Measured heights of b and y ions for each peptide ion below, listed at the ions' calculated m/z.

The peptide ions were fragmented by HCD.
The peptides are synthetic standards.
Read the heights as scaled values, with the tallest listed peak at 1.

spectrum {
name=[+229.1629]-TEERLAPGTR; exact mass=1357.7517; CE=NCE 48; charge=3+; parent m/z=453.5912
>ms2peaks
	(175.119,1.00) y_1
	(215.624,0.12) y_4++
	(276.167,0.06) y_2
	(331.218,0.32) b_1
	(333.188,0.22) y_3
	(373.206,0.36) b_4++
	(385.735,0.09) y_7++
	(429.748,0.09) b_5++
	(430.241,0.73) y_4
	(450.257,0.14) y_8++
	(460.260,0.49) b_2
	(465.266,0.10) b_6++
	(501.278,0.29) y_5
	(514.778,0.04) y_9++
	(589.303,0.27) b_3
	(614.362,0.22) y_6
}

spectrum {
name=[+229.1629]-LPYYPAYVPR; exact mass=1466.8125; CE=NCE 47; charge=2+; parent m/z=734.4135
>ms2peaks
	(175.119,0.63) y_1
	(272.172,0.86) y_2
	(303.174,0.01) y_5++
	(343.254,1.00) b_1
	(351.700,0.02) y_6++
	(371.240,0.10) y_3
	(440.307,0.10) b_2
	(534.303,0.07) y_4
	(603.370,0.29) b_3
	(605.341,0.05) y_5
	(702.393,0.18) y_6
	(766.434,0.26) b_4
	(863.486,0.02) b_5
	(865.457,0.06) y_7
	(934.524,0.05) b_6
	(1028.520,0.04) y_8
	(1125.573,0.13) y_9
}

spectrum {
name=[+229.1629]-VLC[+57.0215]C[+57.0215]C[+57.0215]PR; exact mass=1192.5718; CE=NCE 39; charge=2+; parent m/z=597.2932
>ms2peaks
	(175.119,1.00) y_1
	(272.172,0.33) y_2
	(329.239,0.58) b_1
	(432.202,0.09) y_3
	(442.323,0.45) b_2
	(592.233,0.13) y_4
	(602.353,0.46) b_3
	(752.264,0.25) y_5
	(762.384,0.40) b_4
	(865.348,0.79) y_6
	(922.415,0.34) b_5
	(1019.467,0.13) b_6
}

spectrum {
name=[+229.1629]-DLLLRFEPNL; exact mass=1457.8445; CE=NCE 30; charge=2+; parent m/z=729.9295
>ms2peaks
	(132.102,0.01) y_1
	(246.145,0.08) y_2
	(343.198,0.54) y_3
	(345.197,0.41) b_1
	(420.779,0.21) b_5++
	(458.281,0.16) b_2
	(494.313,0.09) b_6++
	(558.834,1.00) b_7++
	(571.365,0.21) b_3
	(607.361,0.10) b_8++
	(664.382,0.31) b_9++
	(684.449,0.11) b_4
	(775.410,0.04) y_6
	(840.550,0.03) b_5
	(888.494,0.08) y_7
	(1001.578,0.07) y_8
	(1114.662,0.16) y_9
	(1116.661,0.13) b_7
}

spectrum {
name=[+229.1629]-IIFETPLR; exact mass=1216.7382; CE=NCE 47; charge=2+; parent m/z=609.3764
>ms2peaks
	(175.119,1.00) y_1
	(288.203,0.03) y_2
	(343.254,0.86) b_1
	(385.256,0.28) y_3
	(456.338,0.67) b_2
	(486.303,0.29) y_4
	(603.407,0.42) b_3
	(615.346,0.04) y_5
	(732.449,0.40) b_4
	(762.414,0.08) y_6
	(833.497,0.09) b_5
	(875.499,0.10) y_7
}

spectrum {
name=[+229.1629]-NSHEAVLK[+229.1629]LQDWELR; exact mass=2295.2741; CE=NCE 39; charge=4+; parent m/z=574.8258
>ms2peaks
	(175.119,0.34) y_1
	(284.656,0.53) b_3++
	(288.203,0.35) y_2
	(344.213,0.17) b_1
	(349.177,1.00) b_4++
	(384.696,0.81) b_5++
	(417.246,0.04) y_3
	(431.245,0.47) b_2
	(434.230,0.12) b_6++
	(446.603,0.16) b_8+++
	(565.326,0.04) b_11+++
	(568.304,0.29) b_3
	(603.325,0.38) y_4
	(658.880,0.20) y_8++
	(669.401,0.06) b_8++
	(697.347,0.04) b_4
	(715.422,0.47) y_9++
	(718.352,0.10) y_5
	(764.956,0.26) y_10++
	(768.384,0.04) b_5
	(800.475,0.32) y_11++
	(846.410,0.08) y_6
	(864.996,0.16) y_12++
	(959.495,0.08) y_7
}

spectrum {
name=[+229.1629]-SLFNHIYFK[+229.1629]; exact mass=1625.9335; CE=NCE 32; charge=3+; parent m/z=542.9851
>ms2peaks
	(317.202,0.02) b_1
	(376.276,0.20) y_1
	(414.732,0.83) b_5++
	(430.286,0.27) b_2
	(468.779,0.03) y_5++
	(471.274,0.17) b_6++
	(523.344,0.35) y_2
	(552.806,0.06) b_7++
	(577.355,0.07) b_3
	(686.407,1.00) y_3
	(691.398,0.66) b_4
	(799.492,0.15) y_4
	(828.457,0.13) b_5
}

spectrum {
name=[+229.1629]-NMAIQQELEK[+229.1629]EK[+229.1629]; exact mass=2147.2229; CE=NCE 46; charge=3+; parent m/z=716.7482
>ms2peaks
	(344.213,0.79) b_1
	(376.276,0.39) y_1
	(431.792,0.05) y_3++
	(475.254,0.67) b_2
	(505.318,0.16) y_2
	(546.291,1.00) b_3
	(552.855,0.02) y_5++
	(659.375,0.36) b_4
	(745.435,0.02) y_8++
	(787.433,0.19) b_5
	(837.496,0.03) y_10++
	(862.576,0.05) y_3
	(915.492,0.08) b_6
	(991.619,0.04) y_4
	(1044.535,0.09) b_7
	(1104.703,0.03) y_5
	(1157.619,0.02) b_8
	(1233.745,0.02) y_6
}

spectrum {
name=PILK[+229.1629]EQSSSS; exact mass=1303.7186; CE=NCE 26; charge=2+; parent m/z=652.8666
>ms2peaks
	(193.082,0.08) y_2
	(211.144,0.45) b_2
	(280.114,0.05) y_3
	(324.228,0.15) b_3
	(367.146,0.10) y_4
	(405.768,0.10) b_5++
	(469.797,0.42) b_6++
	(495.205,0.14) y_5
	(513.313,0.44) b_7++
	(556.829,0.30) b_8++
	(600.345,0.41) b_9++
	(604.340,0.08) y_9++
	(624.247,0.08) y_6
	(681.486,0.54) b_4
	(810.529,0.45) b_5
	(938.587,0.38) b_6
	(981.505,0.56) y_7
	(1025.619,0.08) b_7
	(1094.589,1.00) y_8
	(1207.673,0.11) y_9
}

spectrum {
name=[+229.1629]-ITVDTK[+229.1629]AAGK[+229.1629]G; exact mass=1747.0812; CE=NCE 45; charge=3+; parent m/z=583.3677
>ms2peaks
	(343.254,0.89) b_1
	(433.297,0.17) y_2
	(444.302,0.68) b_2
	(490.319,0.47) y_3
	(495.329,0.08) y_6++
	(543.370,0.24) b_3
	(545.853,0.77) y_7++
	(558.855,0.10) b_6++
	(561.356,0.60) y_4
	(594.374,0.13) b_7++
	(603.366,0.15) y_8++
	(629.892,0.09) b_8++
	(632.393,0.54) y_5
	(658.397,1.00) b_4
	(703.424,0.23) y_10++
	(759.445,0.15) b_5
	(1205.725,0.08) y_8
}

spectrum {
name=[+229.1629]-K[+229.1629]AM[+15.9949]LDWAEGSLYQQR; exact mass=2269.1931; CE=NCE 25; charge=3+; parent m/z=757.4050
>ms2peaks
	(175.119,0.12) y_1
	(403.254,0.06) b_3++
	(459.796,0.12) b_4++
	(517.309,1.00) b_5++
	(594.299,0.12) y_4
	(610.349,0.24) b_6++
	(645.868,0.29) b_7++
	(710.389,0.35) b_8++
	(738.900,0.06) b_9++
	(782.416,0.12) b_10++
	(794.416,0.06) y_6
	(838.958,0.18) b_11++
	(851.437,0.29) y_7
	(920.489,0.12) b_12++
	(980.480,0.29) y_8
	(984.519,0.06) b_13++
	(1048.548,0.06) b_14++
	(1051.517,0.24) y_9
	(1237.596,0.53) y_10
}

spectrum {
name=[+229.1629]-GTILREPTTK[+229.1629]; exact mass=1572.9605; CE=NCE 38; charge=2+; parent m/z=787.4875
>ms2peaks
	(287.192,0.14) b_1
	(376.276,0.68) y_1
	(385.758,0.04) b_5++
	(388.239,0.29) b_2
	(450.279,0.07) b_6++
	(477.323,0.31) y_2
	(480.787,0.05) y_6++
	(501.323,0.34) b_3
	(593.871,0.08) y_8++
	(599.853,0.06) b_9++
	(614.407,0.26) b_4
	(644.395,0.05) y_9++
	(675.424,1.00) y_4
	(770.509,0.38) b_5
	(804.466,0.31) y_5
	(899.551,0.38) b_6
	(960.568,0.05) y_6
	(1073.652,0.07) y_7
	(1186.736,0.06) y_8
	(1198.699,0.07) b_9
	(1287.783,0.05) y_9
}